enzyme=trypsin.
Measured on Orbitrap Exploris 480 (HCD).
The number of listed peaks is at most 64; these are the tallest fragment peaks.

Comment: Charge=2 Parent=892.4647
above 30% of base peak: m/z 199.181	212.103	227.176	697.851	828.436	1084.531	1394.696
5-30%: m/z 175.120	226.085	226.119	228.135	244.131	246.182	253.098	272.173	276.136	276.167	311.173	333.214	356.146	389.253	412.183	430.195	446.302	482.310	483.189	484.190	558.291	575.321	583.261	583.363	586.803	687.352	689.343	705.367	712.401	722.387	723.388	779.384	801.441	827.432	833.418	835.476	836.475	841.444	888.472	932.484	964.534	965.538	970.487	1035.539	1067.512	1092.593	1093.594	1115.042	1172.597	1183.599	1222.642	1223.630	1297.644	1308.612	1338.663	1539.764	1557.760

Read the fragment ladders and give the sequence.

Since the precursor at m/z 892.4647 has charge 2+, its neutral mass is 1782.915 Da.

Start at 19.018 (water plus a proton) and follow the y series from the C-terminus:
y1 175.120: +156.102 = R
y2 272.173: +97.053 = P
y4 482.310: +210.137 = a gap (could be L/I + P, in either order)
y5 583.363: +101.053 = T
y6 712.401: +129.038 = E
y7 841.444: +129.043 = E
y8 970.487: +129.043 = E
y9 1084.531: +114.044 = N
y10 1183.599: +99.068 = V
y11 1297.644: +114.045 = N
y12 1394.696: +97.052 = P
y13 1557.760: +163.064 = Y
What is left from the last y ion to MH+: 226.16 = a gap consistent with L/I + L/I

These singly charged ions give only part of the sequence: <226.16>YPNVNEEET<210.137>PR.

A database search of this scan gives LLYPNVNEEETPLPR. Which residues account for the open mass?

226.16 Da is LL, whose residues add up to 226.168.
210.137 Da is PL, whose residues add up to 210.137.
The peptide's calculated mass is 1782.915 Da.

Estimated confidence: 0.99
Interpreted peaks: y12 (1394.696), y9 (1084.531), b2 (227.176), a2 (199.181), internal PN (212.103), y12^2 (697.851), y11 (1297.644), y10 (1183.599), y7 (841.444), y4 (482.310), y1 (175.120), y13^2 (779.384), y5 (583.363), y8 (970.487), y2 (272.173), internal PNV (311.173), y6 (712.401), y13 (1557.760), y12-NH3^2 (689.343), y9-NH3 (1067.512)
Another precursor seems to contribute: ADKDKFQVNLDVQHFSPEEISVK (3+, m/z 891.79): y2 (246.182), y3 (333.214), b4 (430.195), y4 (446.302), b5 (558.291), y7 (801.441), b7 (833.418), y8 (888.472), b8 (932.484), y9 (1035.539), y10 (1172.597)